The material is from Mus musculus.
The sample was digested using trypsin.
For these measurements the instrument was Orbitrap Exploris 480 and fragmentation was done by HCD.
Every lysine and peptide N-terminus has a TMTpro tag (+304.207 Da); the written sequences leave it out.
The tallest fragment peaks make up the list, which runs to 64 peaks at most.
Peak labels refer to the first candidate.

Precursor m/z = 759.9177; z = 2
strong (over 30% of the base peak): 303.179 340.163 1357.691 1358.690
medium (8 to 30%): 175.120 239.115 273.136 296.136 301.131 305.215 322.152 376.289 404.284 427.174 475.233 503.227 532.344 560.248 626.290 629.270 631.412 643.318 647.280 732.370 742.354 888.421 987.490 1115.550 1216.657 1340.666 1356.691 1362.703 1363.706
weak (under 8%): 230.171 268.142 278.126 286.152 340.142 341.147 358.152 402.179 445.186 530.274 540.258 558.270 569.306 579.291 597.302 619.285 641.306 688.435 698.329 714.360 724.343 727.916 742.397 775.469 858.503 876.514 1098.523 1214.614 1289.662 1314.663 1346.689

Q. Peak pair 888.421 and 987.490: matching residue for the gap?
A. The difference is 99.069, which corresponds to valine (V), residue mass 99.068.

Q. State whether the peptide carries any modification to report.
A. No, there is none to report.

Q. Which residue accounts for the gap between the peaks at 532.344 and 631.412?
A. Subtraction gives 99.068, which matches the residue mass of valine (V) (99.068).

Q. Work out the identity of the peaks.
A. 175.12 [y1]; 286.15 [y2-NH3]; 303.18 [y2]; 305.22 [whole tag]; 341.15 [int(PQD)]; 376.29 [a1]; 404.28 [b1]; 532.34 [b2]; 626.29 [y5-NH3]; 631.41 [b3]; 643.32 [y5]; 688.44 [b4]; 775.47 [b5]; 858.50 [b6-H2O]; 876.51 [b6]; 888.42 [y8]; 987.49 [y9]; 1098.52 [y10-NH3]; 1115.55 [y10]; 1216.66 [b9]

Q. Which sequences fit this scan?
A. VQVGSTPQDQR [very strong]

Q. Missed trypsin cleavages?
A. No missed cleavages.

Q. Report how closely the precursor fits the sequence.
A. The m/z calculates to 759.9134, so the error is +5.7 ppm.